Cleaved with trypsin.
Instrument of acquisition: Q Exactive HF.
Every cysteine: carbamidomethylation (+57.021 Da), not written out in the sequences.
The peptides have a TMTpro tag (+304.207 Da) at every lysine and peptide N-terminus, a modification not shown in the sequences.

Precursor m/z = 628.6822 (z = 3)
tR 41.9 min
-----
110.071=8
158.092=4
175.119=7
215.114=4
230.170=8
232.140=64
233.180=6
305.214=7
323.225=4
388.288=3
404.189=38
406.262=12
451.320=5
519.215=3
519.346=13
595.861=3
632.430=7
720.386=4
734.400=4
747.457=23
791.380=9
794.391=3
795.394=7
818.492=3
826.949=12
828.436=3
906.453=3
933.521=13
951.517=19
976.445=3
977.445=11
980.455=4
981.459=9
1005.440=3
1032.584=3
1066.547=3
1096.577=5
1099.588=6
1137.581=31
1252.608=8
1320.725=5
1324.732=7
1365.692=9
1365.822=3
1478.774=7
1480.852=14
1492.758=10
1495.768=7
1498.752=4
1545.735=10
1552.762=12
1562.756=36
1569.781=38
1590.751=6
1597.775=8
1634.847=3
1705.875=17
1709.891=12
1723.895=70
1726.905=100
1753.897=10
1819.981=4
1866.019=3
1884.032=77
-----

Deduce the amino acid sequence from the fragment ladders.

At charge 3+, a precursor m/z of 628.6822 gives a neutral mass of 1883.025 Da.

y series | from C-terminus | start H2O + H+ (19.018):
y1 175.119: +156.101 = R
y2 232.140: +57.021 = G
y4 404.189: +172.049 = a gap (could be D + G, in either order)
y5 519.215: +115.026 = D
y6 951.517: +432.302 = K(+304.21)
y7 1066.547: +115.030 = D
y8 1137.581: +71.034 = A
y9 1252.608: +115.027 = perhaps D
y10 1365.692: +113.084 = L/I
y11 1478.774: +113.082 = L/I
From the final y ion to the full peptide (MH+): 405.26 = T with the terminal +304.21

From the N-terminus, the b series, with one proton (1.007) as its origin:
b1 406.262: +405.255 = T with the terminal +304.21
b2 519.346: +113.084 = L/I
b3 632.430: +113.084 = L/I
b4 747.457: +115.027 = perhaps D
b5 818.492: +71.035 = A
b6 933.521: +115.029 = D
b7 1365.822: +432.301 = K(+304.21)
b8 1480.852: +115.030 = D

That gives TLL[115.027 Da]ADKD[172.049 Da]GR; these steps do not settle the rest. Any L could be I.

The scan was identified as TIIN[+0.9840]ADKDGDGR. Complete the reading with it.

N[+0.9840] accounts for the 115.027 gap (calc. 115.027).
GD accounts for the 172.049 gap (calc. 172.048).
Total: 1883.025 Da calculated, 1883.025 Da from the precursor.

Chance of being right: 99%
Explained peaks: 158.092 is y1-NH3 | 175.119 is y1 | 215.114 is y2-NH3 | 232.140 is y2 | 305.214 is cleaved tag | 404.189 is y4 | 406.262 is b1 | 519.215 is y5 | 519.346 is b2 | 632.430 is b3 | 720.386 is DKDG internal | 734.400 is N[+0.9840]ADK internal | 747.457 is b4 | 818.492 is b5 | 826.949 is b10(2+) | 933.521 is b6 | 951.517 is y6 | 1066.547 is y7 | 1137.581 is y8 | 1252.608 is y9 | 1365.692 is y10 | 1365.822 is b7 | 1478.774 is y11 | 1480.852 is b8 | 1884.032 is prec